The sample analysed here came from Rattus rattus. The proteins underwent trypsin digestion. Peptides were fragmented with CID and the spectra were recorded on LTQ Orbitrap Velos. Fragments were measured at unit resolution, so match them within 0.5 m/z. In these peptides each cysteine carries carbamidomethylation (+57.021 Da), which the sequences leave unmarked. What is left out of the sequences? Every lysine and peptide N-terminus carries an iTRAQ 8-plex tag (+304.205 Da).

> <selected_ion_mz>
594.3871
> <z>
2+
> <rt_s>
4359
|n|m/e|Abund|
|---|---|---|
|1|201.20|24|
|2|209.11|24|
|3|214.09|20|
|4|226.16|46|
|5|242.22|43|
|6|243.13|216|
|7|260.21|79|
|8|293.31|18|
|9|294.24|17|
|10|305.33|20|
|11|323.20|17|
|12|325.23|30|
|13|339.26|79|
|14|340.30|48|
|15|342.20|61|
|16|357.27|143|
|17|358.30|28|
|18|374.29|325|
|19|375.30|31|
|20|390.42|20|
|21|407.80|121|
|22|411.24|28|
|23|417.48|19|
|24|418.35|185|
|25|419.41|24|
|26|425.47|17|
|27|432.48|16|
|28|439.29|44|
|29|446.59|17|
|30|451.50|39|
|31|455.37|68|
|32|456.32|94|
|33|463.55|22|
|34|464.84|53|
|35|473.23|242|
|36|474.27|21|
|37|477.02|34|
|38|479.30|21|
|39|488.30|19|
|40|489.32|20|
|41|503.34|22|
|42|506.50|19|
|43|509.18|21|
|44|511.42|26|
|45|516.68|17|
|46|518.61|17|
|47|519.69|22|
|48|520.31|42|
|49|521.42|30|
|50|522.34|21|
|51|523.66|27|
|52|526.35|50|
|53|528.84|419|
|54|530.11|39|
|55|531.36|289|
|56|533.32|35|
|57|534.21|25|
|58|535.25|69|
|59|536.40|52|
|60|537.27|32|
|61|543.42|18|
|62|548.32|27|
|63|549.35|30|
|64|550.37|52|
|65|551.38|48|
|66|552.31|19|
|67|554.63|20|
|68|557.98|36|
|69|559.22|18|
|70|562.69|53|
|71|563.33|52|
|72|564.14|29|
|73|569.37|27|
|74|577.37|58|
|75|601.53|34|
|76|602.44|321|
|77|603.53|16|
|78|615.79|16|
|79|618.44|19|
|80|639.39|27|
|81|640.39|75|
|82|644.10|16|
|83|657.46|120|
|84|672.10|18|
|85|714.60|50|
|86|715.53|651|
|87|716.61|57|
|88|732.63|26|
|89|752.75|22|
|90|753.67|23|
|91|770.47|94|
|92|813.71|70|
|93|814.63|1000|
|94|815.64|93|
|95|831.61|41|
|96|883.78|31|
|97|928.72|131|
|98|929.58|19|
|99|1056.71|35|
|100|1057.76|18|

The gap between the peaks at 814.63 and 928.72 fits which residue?
With a residue mass of 114.04, asparagine (N) matches the gap of 114.09.

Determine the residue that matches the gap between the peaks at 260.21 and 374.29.
gap=114.08; residue=asparagine (N); residue mass=114.04

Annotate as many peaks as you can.
260.21 [y2], 374.29 [y3], 473.23 [y4], 657.46 [y6], 770.47 [y7], 418.35 [b1], 531.36 [b2], 602.44 [b3], 715.53 [b4], 814.63 [b5], 928.72 [b6], 1056.71 [b7], 242.22 [y2-H2O], 243.13 [y2-NH3], 357.27 [y3-NH3], 456.32 [y4-NH3], 569.37 [y5-NH3], 640.39 [y6-NH3], 390.42 [a1], 503.34 [a2], 358.30 [y3-NH3+i], 375.30 [y3+i], 419.41 [b1+i], 474.27 [y4+i], 603.53 [b3+i], 716.61 [b4+i], 815.64 [b5+i], 929.58 [b6+i], 1057.76 [b7+i]

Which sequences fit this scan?
* LLALVNQL, near certain